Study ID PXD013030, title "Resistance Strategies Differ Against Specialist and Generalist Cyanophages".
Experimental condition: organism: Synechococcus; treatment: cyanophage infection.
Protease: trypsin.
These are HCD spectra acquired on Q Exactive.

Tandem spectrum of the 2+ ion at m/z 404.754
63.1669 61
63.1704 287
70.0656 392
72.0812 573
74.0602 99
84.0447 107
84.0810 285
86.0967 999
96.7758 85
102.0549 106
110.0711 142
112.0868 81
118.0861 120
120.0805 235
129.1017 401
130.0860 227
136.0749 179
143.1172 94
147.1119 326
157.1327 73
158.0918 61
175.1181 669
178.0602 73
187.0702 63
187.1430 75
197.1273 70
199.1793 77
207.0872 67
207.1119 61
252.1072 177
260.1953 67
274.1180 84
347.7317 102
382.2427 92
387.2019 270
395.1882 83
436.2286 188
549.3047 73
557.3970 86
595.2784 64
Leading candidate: (cam)-GHLAILK (0.85) or something else (0.15)
Modifications: carbamidomethylation on the N-terminus | Formula: C37H65N11O9 | Monoisotopic mass: 807.4967 Da | Matched intensity: 42% | Bond coverage: 5 of 6 | Stretches of unproven order: L3-A4
Fragment ions:
mz,ion
84.0810,imm(K-NH3)
86.0967,imm(L/I)
110.0711,imm(H)
129.1017,y1-H2O
130.0860,y1-NH3
147.1119,y1
252.1072,b2
260.1953,y2
347.7317,y6²⁺
436.2286,b4
549.3047,b5
557.3970,y5